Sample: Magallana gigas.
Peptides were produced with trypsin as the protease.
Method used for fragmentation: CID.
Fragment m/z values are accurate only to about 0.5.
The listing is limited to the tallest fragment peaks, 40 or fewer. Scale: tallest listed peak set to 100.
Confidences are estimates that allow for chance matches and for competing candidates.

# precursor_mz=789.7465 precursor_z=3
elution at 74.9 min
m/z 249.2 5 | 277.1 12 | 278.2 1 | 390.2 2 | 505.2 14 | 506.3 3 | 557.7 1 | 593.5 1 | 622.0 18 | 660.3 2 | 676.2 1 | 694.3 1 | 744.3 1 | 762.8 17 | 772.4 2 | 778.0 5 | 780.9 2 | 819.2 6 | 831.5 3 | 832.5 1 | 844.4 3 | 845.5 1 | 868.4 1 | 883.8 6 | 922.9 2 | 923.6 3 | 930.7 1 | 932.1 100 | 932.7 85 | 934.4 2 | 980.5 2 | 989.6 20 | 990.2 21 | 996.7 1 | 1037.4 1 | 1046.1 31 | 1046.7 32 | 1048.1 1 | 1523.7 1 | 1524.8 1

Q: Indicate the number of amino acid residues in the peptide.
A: Peptide length = 21 residues.

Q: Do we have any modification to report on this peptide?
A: Modifications to report: none.

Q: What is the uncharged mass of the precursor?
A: Evaluating 3 × (m/z − 1.00728) gives 2366.218 Da.

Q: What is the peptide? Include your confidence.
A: FELDPELPLQAALVHTSETTR [0.99]

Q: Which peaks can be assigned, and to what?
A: 249.2 a(2)+ | 277.1 b(2)+ | 390.2 b(3)+ | 505.2 b(4)+ | 622.0 y(17)+++ | 762.8 y(14)++ | 819.2 y(15)++ | 831.5 y(7)+ | 832.5 y(7)+ isotope | 844.4 b(7)+ | 845.5 b(7)+ isotope | 883.8 y(16)++ | 932.1 y(17)++ | 989.6 y(18)++ | 1046.1 y(19)++ | 1046.7 b(19)++